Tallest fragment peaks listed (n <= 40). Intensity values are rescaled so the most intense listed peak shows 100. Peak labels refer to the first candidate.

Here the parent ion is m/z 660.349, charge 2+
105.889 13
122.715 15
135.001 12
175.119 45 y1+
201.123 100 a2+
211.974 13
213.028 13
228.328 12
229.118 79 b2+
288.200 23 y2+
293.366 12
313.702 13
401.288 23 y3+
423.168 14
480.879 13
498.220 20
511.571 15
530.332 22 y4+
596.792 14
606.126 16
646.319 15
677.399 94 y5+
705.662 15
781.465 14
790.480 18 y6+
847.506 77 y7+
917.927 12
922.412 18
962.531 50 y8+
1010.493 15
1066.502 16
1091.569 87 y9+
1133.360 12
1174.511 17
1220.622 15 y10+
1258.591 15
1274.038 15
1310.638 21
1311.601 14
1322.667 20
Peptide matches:
* VEEN[Deamidated]GIFELLR, 99%
Modified residues: deamidation on N4 | Calculated mass: 1318.6769 Da | Bonds covered: 10 of 10 | Precursor neutral mass: 1318.683 Da | Stretches of unproven order: none

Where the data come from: In terms of species, the sample is from Homo sapiens. The sample: clinical group: histologically normal; time: adult; material: esophagus; extract: basic reversed-phase peptide fractionation; method: basic reversed-phase fractionation, LTQ Orbitrap Velos; fraction: 11. These are HCD spectra.